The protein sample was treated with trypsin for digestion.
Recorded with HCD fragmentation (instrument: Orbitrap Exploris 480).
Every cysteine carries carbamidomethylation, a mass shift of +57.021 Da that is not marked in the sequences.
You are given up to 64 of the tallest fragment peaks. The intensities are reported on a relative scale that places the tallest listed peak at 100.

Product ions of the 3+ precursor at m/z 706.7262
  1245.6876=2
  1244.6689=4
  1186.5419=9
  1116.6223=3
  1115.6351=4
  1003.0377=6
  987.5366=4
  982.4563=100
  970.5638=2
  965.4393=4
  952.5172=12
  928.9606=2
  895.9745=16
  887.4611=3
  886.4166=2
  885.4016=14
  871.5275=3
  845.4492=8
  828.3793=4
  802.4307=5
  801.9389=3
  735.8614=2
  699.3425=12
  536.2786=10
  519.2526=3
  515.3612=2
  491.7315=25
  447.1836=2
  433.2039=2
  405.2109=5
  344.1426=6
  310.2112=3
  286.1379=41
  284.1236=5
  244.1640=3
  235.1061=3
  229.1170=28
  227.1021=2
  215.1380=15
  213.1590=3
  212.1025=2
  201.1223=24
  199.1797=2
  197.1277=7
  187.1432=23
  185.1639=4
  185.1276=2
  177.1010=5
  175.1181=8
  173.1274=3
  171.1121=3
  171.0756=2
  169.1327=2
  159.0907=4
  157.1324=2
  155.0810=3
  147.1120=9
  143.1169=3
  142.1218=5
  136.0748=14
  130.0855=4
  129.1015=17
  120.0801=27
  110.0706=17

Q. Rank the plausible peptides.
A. {"ITITSSGTLEKDEIDRLVK": "almost certain, 99%"}

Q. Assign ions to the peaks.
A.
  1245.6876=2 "?"
  1244.6689=4 "y10+"
  1186.5419=9 "?"
  1116.6223=3 "?"
  1115.6351=4 "y9+"
  1003.0377=6 "y18++"
  987.5366=4 "y8+"
  982.4563=100 "?"
  970.5638=2 "?"
  965.4393=4 "?"
  952.5172=12 "y17++"
  928.9606=2 "?"
  895.9745=16 "y16++"
  887.4611=3 "y16-NH3++"
  886.4166=2 "?"
  885.4016=14 "?"
  871.5275=3 "?"
  845.4492=8 "y15++"
  828.3793=4 "?"
  802.4307=5 "?"
  801.9389=3 "y14++"
  735.8614=2 "?"
  699.3425=12 "?"
  536.2786=10 "?"
  519.2526=3 "?"
  515.3612=2 "y4+"
  491.7315=25 "?"
  447.1836=2 "?"
  433.2039=2 "?"
  405.2109=5 "?"
  344.1426=6 "?"
  310.2112=3 "b3-H2O+"
  286.1379=41 "?"
  284.1236=5 "?"
  244.1640=3 "?"
  235.1061=3 "?"
  229.1170=28 "?"
  227.1021=2 "?"
  215.1380=15 "b2+"
  213.1590=3 "?"
  212.1025=2 "?"
  201.1223=24 "?"
  199.1797=2 "?"
  197.1277=7 "b2-H2O+"
  187.1432=23 "a2+"
  185.1639=4 "?"
  185.1276=2 "?"
  177.1010=5 "?"
  175.1181=8 "?"
  173.1274=3 "?"
  171.1121=3 "?"
  171.0756=2 "?"
  169.1327=2 "?"
  159.0907=4 "?"
  157.1324=2 "?"
  155.0810=3 "?"
  147.1120=9 "y1+"
  143.1169=3 "?"
  142.1218=5 "?"
  136.0748=14 "?"
  130.0855=4 "y1-NH3+"
  129.1015=17 "y1-H2O+"
  120.0801=27 "?"
  110.0706=17 "?"

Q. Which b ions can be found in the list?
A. b2.

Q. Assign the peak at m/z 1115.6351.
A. At m/z 1115.6351: y9+, corresponding to the last 9 residues (KDEIDRLVK), charge 1+.

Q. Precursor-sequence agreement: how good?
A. From the calculated m/z, 706.7266, an error of -0.6 ppm follows.